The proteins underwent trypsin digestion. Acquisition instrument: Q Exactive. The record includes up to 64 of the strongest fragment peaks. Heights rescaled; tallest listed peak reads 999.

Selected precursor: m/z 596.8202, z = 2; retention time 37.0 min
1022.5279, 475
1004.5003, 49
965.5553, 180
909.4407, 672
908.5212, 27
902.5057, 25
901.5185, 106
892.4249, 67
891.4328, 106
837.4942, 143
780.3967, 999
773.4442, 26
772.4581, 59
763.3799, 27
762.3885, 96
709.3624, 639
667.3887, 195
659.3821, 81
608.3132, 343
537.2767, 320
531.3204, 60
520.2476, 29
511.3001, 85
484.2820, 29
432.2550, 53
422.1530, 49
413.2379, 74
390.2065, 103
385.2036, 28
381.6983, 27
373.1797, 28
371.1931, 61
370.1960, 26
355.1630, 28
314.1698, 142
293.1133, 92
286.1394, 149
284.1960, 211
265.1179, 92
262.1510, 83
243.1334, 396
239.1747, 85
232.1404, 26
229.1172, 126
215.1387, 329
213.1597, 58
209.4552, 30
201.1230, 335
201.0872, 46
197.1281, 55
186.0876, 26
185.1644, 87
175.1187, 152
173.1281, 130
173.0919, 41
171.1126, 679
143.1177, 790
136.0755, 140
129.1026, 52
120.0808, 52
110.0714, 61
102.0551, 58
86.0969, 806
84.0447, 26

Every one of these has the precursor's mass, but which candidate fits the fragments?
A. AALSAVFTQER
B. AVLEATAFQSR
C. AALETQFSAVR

Choice B (AVLEATAFQSR).

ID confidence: 99%
Matched peaks: y1 at 175.1187, y2 at 262.1510, y3 at 390.2065, y4 at 537.2767, y5 at 608.3132, y6 at 709.3624, y7 at 780.3967, y8 at 909.4407, y9 at 1022.5279, b2 at 171.1126, b3 at 284.1960, b4 at 413.2379, y3-17 at 373.1797, y4-17 at 520.2476, y7-18 at 762.3885, y7-18^2 at 381.6983, y8-18 at 891.4328, a2 at 143.1177, int AT at 173.0919, int VL-28 at 185.1644, int EA at 201.0872, int VL at 213.1597, int LE-28 at 215.1387, int LE at 243.1334, int LEA at 314.1698, immonium E-18 at 84.0447, immonium L/I at 86.0969, immonium E at 102.0551, immonium F at 120.0808
Likely co-fragmented peptide: YEELQVTVGR [z=2] - y2 at 232.1404, b2 at 293.1133, b3 at 422.1530, y4 at 432.2550, y5 at 531.3204, y6 at 659.3821